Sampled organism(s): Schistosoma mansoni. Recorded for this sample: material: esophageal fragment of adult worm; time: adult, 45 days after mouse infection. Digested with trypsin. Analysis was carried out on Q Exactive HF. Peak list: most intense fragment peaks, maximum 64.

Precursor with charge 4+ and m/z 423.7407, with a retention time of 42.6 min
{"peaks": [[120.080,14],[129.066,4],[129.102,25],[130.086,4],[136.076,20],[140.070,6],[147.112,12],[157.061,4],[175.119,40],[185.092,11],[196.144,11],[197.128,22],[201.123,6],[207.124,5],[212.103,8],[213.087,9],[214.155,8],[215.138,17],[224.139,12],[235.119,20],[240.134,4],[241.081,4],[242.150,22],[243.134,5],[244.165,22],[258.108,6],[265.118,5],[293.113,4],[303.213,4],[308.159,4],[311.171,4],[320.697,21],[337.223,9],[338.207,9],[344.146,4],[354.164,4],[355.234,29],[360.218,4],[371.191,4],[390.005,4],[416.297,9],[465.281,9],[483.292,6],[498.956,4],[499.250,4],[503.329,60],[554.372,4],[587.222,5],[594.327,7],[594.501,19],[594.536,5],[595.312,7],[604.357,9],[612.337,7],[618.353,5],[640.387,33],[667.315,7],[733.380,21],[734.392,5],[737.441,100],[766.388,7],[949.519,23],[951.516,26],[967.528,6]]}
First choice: QLLQEIETPHSLKR (confident)
Modified residues: none | Theoretical neutral mass: 1690.9366 Da | Mass error: -1.7 ppm | Share of listed intensity explained: 60% | Stretches of unproven order: Q1-L2, E7-T8
Ion assignments: y(1) 175.119; internal SL 201.123; internal PH-CO 207.124; a(2) 214.155; internal EI-CO 215.138; b(2)-H2O 224.139; internal PH 235.119; b(2) 242.150; internal EI 243.134; internal QE 258.108; y(2) 303.213; y(5)^2 320.697; b(3)-H2O 337.223; b(3)-NH3 338.207; b(3) 355.234; y(6)-H2O^2 360.218; internal LQE 371.191; y(3) 416.297; b(4)-H2O 465.281; b(4) 483.292; y(4) 503.329; b(5)-H2O 594.327; b(10)^2 595.312; b(5) 612.337; y(5) 640.387; y(6) 737.441; y(8)-H2O 949.519; y(8) 967.528